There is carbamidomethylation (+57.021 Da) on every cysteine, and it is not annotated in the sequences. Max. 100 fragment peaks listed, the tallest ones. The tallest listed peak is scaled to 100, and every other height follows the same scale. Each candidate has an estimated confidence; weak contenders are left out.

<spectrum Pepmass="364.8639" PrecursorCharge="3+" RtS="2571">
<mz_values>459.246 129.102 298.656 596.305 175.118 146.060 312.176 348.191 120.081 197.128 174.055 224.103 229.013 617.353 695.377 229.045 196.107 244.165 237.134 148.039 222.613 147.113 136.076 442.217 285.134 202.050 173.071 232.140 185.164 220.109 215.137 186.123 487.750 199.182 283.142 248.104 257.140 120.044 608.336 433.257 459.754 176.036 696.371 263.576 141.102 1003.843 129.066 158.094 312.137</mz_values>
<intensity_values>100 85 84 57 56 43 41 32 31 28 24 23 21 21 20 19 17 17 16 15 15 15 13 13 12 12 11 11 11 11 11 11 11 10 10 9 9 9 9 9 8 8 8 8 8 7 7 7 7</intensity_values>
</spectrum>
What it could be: {"[Acetyl]-LQNVTPHNK": "firm, 98%"}
Modified residues: acetylation on the N-terminus
Theoretical neutral mass: 1091.5724 Da
Precursor mass error: -2.3 ppm
Matched intensity: 28%
Cleavages seen: 4 of 8
Order not shown by the fragments: L1-N3, T5-P6, H7-N8
Peak identities:
129.102	y1-H2O+
147.113	y1+
298.656	y5++
348.191	y6++
596.305	y5+
695.377	b6+

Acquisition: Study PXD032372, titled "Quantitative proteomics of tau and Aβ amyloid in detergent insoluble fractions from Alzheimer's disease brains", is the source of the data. Sample organism: Homo sapiens. Sample conditions: material: frontal cortex; clinical group: Alzheimer's disease. The protease here was trypsin. Instrument: Orbitrap Eclipse; fragmentation: HCD.